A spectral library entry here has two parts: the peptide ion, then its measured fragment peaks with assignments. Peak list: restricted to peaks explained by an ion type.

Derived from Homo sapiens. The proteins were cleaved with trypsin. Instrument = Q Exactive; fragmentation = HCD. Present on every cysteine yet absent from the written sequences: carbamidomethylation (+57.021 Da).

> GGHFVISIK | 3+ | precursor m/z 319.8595
72.082 208 V immonium
84.082 129 K-NH3 immonium
86.097 999 L/I immonium
87.056 11 a2
110.073 208 H immonium
120.082 311 F immonium
129.104 171 y1-H2O
130.088 232 y1-NH3
147.115 529 y1
173.130 281 int. IS-CO
195.090 36 int. GH
201.126 75 int. IS
224.120 21 a3
230.664 18 y4 2+
252.112 185 b3
260.200 101 y2
285.138 48 int. HF
347.233 371 y3
371.186 88 a4
399.182 223 b4
422.265 12 y7 2+
460.318 84 y4
470.256 85 a5
498.252 211 b5
Assignment confidence: 0.99

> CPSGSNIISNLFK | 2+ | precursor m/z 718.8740
120.082 889 F immonium
129.104 652 y1-H2O
130.088 406 y1-NH3
133.044 603 a1
147.114 804 y1
201.126 241 int. IS
227.178 326 int. II
230.099 381 a2
258.093 457 b2
294.186 999 y2
315.168 200 int. SNI
345.127 684 b3
608.348 963 y5
638.848 590 y12 2+
699.295 246 b7-NH3
709.865 565 prec-H2O 2+
710.361 617 prec-NH3 2+
716.317 361 b7
721.432 844 y6
834.500 305 y7
948.567 429 y8
1035.574 308 y9
1092.620 661 y10
1179.660 799 y11
1276.693 191 y12
Assignment confidence: 0.99

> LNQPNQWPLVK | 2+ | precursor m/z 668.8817
101.072 618 Q immonium
129.104 288 y1-H2O
130.089 138 y1-NH3
147.114 383 y1
200.143 93 a2
211.108 106 b2-NH3
228.136 490 b2
246.185 149 y2
339.171 110 b3-NH3
340.165 170 int. NQP
356.197 172 b3
456.324 670 y4
491.287 151 y8 2+
642.404 159 y5
884.512 80 y7
981.563 999 y8
1092.603 104 y9-NH3
Assignment confidence: 0.99